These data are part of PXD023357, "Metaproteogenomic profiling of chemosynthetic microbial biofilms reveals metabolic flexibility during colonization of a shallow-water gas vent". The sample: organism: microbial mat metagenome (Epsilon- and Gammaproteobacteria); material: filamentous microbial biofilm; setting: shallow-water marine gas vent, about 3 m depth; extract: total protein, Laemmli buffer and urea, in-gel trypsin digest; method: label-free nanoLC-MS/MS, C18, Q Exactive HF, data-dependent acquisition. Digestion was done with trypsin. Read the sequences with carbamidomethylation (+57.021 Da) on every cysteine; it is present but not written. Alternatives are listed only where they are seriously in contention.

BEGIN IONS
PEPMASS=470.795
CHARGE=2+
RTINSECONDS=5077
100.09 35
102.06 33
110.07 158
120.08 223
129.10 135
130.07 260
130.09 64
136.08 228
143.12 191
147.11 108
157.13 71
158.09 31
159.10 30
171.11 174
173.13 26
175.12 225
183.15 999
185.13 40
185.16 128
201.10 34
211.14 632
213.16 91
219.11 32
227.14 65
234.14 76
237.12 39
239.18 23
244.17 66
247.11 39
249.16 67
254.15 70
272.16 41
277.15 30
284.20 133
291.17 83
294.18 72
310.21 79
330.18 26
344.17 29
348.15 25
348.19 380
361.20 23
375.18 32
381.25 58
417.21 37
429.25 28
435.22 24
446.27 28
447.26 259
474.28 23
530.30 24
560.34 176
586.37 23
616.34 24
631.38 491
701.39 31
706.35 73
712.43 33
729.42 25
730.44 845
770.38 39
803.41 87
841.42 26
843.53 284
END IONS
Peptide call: PLVALVGGSK
Posterior probability: 0.70
Could also be: PLVAIVGGSK (prob. 0.25)
Neutral mass: 939.575 Da
Assigned peaks (first sequence): 129.10: y1-H2O, 130.09: y1-NH3, 143.12: internal VA-CO, 147.11: y1, 157.13: internal AL-CO, 171.11: internal VA, 183.15: a2, 185.13: internal AL, 185.16: internal LV-CO, 211.14: b2, 213.16: internal LV, 234.14: y2, 272.16: y6-NH3(2+), 284.20: internal LVA, 291.17: y3, 310.21: b3, 330.18: y4-H2O, 348.19: y4, 381.25: b4, 429.25: y5-H2O, 447.26: y5, 560.34: y6, 631.38: y7, 712.43: y8-H2O, 730.44: y8, 843.53: y9